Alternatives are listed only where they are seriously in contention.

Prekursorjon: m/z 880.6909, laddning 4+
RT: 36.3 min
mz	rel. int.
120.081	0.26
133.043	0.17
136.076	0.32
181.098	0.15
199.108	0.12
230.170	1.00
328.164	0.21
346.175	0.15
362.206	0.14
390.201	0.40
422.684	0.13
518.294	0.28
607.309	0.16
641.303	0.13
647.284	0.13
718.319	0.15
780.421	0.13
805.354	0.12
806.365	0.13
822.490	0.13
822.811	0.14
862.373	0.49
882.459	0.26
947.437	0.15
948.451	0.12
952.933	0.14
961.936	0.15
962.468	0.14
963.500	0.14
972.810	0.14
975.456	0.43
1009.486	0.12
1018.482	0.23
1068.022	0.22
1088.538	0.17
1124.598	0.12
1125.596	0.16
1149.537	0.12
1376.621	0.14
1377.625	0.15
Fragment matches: 120.081 -> imm. F, 133.043 -> imm. C(cam), 136.076 -> imm. Y, 181.098 -> PT-H2O internal, 199.108 -> PT internal, 230.170 -> cleaved tag, 328.164 -> PTF-H2O internal, 346.175 -> PTF internal, 362.206 -> a(1)+, 390.201 -> b(1)+, 518.294 -> C(+57.02)K(+229.16) internal, 607.309 -> y(6)+, 641.303 -> b(15)+++, 647.284 -> b(3)+, 718.319 -> b(4)+, 805.354 -> b(5)+, 862.373 -> b(6)+, 952.933 -> b(15)-NH3++, 975.456 -> b(7)+, 1088.538 -> b(8)+, 1124.598 -> y(8)+, 1125.596 -> y(8)+ 13C, 1376.621 -> b(10)+, 1377.625 -> b(10)+ 13C
Plausible peptides:
1) (+229.16)-C(+57.02)PC(+57.02)ASGLLC(+57.02)QPHSHSLVYVC(+57.02)K(+229.16)PTFVGS - fairly confident
Molecular formula: C148[13C]8H245N39[15N]2O43S4
Mass error: +0.2 ppm
Explained intensity: 70%
Bonds covered: 11 of 26
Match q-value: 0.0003
Protein match: Dickkopf-related protein 3 (DKK3, Q9UBP4)
Residues: 265-291
Observed mass: 3518.734 Da
Specificity: one end was not made by the enzyme
Residues whose order the peaks leave open: P2-C3, C9-Q10, P11-S15, L16-V19, C20-K21, P22-S27

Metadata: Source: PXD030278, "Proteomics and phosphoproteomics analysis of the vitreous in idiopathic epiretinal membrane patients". Sample origin: Homo sapiens. Sample conditions: material: vitreous humor. Peptides were generated by digestion with trypsin. The instrument in this experiment was Orbitrap Exploris 480; ions were fragmented by HCD.